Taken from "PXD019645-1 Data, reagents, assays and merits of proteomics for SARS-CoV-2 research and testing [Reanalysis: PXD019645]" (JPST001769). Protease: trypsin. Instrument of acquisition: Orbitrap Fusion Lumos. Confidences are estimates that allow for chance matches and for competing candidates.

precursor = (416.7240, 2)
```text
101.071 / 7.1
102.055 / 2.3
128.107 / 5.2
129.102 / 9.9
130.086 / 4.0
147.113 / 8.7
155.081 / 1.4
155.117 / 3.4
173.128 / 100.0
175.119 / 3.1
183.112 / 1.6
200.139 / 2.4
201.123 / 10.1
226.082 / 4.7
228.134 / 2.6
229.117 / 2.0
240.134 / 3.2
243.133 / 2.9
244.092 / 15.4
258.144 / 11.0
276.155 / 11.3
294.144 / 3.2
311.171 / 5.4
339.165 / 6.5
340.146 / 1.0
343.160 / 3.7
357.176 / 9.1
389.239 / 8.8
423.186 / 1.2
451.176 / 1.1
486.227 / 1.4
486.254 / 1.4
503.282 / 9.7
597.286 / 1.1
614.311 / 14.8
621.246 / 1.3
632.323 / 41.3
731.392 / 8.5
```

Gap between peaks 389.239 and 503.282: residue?
The gap comes to 114.043. The residue that fits is asparagine (N), residue mass 114.043.

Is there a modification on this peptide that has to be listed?
Modifications to report: none.

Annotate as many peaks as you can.
y1 +K	147.113
y2 +E	276.155
y3 +L	389.239
y4 +N	503.282
y5 +E	632.323
y6 +V	731.392
b2 +TV	201.123
y1-H2O	129.102
y1-NH3	130.086
y2-H2O	258.144
y4-NH3	486.254
y5-H2O	614.311
b2-H2O	183.112
a2	173.128
internal-NL-CO	200.139
internal-EN-H2O	226.082
internal-NL	228.134
internal-VE	229.117
internal-LE	243.133
internal-EN	244.092
internal-ENL-H2O	339.165
internal-VEN	343.160
internal-ENL	357.176
immonium E	102.055

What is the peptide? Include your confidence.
{"TVENLEK": "high"}

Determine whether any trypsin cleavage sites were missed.
Zero.

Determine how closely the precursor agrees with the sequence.
Theoretical m/z 416.7242; mass error -0.4 ppm.

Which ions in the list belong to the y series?
y1, y2, y3, y4, y5 and y6.

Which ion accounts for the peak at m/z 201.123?
The peak at m/z 201.123 comes from b2, that is, the first 2 residues (TV), charge 1+.